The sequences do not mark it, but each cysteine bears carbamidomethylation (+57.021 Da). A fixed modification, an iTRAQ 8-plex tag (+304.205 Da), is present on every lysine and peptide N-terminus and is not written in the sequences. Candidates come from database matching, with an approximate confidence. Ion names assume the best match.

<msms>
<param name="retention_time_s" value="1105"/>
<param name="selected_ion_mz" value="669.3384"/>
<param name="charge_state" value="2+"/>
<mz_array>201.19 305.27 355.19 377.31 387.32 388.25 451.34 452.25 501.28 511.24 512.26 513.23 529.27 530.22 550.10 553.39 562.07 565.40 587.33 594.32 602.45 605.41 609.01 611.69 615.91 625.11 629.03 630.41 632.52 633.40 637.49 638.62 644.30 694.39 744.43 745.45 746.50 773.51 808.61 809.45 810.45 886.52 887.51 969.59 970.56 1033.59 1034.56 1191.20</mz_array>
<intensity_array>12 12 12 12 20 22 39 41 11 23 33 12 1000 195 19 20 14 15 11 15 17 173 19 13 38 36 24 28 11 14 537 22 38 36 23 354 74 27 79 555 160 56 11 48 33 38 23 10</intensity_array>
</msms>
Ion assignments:
ion	m/z
y6^2	387.32
b1	452.25
y4-H2O	511.24
y4-NH3	512.26
y4-NH3 13C	513.23
y4	529.27
y4 13C	530.22
b2	565.40
y5	644.30
b3	694.39
y6	773.51
b4	809.45
b4 13C	810.45
y7	886.52
y7 13C	887.51
b6	1034.56
ID: M[+15.9949]LEDPQER, probability 98%
Calculated mass: 1336.6600 Da; Bond coverage: 5 of 7; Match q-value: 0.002; Observed mass: 1336.662 Da

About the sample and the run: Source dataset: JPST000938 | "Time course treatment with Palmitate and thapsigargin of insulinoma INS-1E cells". The sample is from Rattus rattus. The sample: material: INS-1E insulinoma cells; strain: INS-1E. Enzyme used for proteolysis: trypsin. These are CID spectra acquired on LTQ Orbitrap Velos. Fragments were measured at unit resolution, so match them within 0.5 m/z.